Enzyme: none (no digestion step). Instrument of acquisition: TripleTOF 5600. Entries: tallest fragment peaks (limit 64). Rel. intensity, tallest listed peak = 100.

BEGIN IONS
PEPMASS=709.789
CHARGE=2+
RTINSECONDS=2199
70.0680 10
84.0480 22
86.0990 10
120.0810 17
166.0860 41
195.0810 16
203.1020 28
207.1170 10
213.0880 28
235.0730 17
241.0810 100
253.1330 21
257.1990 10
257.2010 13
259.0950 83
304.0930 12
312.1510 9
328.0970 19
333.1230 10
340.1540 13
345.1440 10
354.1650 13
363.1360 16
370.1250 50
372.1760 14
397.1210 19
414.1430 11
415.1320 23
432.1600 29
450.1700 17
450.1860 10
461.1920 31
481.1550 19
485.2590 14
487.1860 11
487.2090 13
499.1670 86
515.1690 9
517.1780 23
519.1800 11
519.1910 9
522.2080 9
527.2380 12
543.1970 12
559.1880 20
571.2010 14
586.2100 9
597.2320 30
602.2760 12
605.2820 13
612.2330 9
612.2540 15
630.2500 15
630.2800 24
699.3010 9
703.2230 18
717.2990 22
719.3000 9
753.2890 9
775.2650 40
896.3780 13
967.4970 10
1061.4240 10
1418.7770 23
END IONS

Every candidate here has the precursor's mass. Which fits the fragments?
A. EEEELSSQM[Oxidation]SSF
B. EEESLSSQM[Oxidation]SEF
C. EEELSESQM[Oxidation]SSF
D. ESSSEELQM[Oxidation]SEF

(A)
b and y ions matched: 7 for A, 2 for B, 5 for C and 1 for D.

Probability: 0.99
Explained peaks: 86.0990 (immonium L/I), 120.0810 (immonium F), 166.0860 (y1), 235.0730 (int M[Oxidation]S), 241.0810 (b2-H2O), 259.0950 (b2), 340.1540 (y3), 354.1650 (int EEL-H2O), 363.1360 (int SQM[Oxidation]), 370.1250 (b3-H2O), 372.1760 (int EEL), 487.1860 (y4), 499.1670 (b4-H2O), 517.1780 (b4), 597.2320 (y5-H2O), 612.2540 (b5-H2O), 630.2500 (b5), 717.2990 (b6), 1061.4240 (b9-H2O)